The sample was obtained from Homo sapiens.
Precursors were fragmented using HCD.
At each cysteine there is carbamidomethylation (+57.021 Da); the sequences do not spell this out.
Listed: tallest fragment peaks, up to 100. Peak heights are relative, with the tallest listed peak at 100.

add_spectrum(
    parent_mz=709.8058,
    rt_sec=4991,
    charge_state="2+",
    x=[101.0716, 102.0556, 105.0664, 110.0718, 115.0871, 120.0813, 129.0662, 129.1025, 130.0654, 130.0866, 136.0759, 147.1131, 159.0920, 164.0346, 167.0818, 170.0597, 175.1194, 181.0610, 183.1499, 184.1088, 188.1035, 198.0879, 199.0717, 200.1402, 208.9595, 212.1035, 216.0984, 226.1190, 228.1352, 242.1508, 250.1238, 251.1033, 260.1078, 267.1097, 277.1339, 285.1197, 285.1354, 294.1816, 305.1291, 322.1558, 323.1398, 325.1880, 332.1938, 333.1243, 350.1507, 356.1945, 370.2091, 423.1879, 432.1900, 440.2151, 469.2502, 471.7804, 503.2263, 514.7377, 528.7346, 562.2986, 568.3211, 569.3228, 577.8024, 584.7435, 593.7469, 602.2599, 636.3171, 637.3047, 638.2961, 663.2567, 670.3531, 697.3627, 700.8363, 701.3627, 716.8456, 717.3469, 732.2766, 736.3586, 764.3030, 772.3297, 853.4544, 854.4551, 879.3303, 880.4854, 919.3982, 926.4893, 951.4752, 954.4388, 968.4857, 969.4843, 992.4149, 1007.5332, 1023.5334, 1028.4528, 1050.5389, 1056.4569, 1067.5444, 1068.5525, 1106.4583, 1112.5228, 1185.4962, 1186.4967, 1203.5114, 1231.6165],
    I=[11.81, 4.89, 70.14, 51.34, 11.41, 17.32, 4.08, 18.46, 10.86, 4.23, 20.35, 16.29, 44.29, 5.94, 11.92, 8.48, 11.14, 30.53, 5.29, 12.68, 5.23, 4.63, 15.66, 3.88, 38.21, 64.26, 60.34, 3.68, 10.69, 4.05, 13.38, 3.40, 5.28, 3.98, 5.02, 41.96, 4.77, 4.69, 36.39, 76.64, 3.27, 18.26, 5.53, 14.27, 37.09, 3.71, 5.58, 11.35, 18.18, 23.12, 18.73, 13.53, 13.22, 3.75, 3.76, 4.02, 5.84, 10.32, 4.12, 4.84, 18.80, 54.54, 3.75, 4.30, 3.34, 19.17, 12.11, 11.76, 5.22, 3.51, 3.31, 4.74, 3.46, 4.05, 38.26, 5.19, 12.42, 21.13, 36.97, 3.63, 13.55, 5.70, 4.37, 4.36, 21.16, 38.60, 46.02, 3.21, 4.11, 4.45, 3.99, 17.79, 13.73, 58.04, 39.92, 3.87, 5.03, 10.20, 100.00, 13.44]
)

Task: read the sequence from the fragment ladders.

Precursor m/z 709.8058, charge 2+, neutral mass 1417.597 Da.

y ions in order from the C-terminus, measured from water plus a proton (19.018):
y2 285.1197: +266.1019 = possibly E + H (order not shown)
y3 432.1900: +147.0703 = F
y4 503.2263: +71.0363 = A
y5 663.2567: +160.0304 = C(+57.02)
y6 764.3030: +101.0463 = T
y7 879.3303: +115.0273 = D
y8 992.4149: +113.0846 = L/I
y9 1106.4583: +114.0434 = N
y10 1203.5114: +97.0531 = P
Step from the final y ion to the whole peptide (MH+): 215.09 = possibly N + T, or Q + S (order not shown)

Combined: <215.09>PNLDTCAF<266.1019>. These steps give only the mass of each gap. Any L could be I.

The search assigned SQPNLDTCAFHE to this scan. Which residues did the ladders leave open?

The gap of 215.09 is SQ, calculated 215.091.
The gap of 266.1019 is HE, calculated 266.102.
Calculated mass 1417.593 Da; observed 1417.597 Da.

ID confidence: 0.99
Peak labels: {"Q immonium": 101.0716, "E immonium": 102.0556, "H immonium": 110.0718, "F immonium": 120.0813, "a2": 188.1035, "b2-H2O": 198.0879, "b2-NH3": 199.0717, "b2": 216.0984, "y2-H2O": 267.1097, "y2": 285.1197, "internal PNL": 325.1880, "internal TCA": 333.1243, "y3": 432.1900, "internal PNLD": 440.2151, "y4": 503.2263, "y10-NH3^2": 593.7469, "y10^2": 602.2599, "y5": 663.2567, "y6": 764.3030, "y7": 879.3303, "y8": 992.4149, "y9": 1106.4583, "y10-H2O": 1185.4962, "y10": 1203.5114}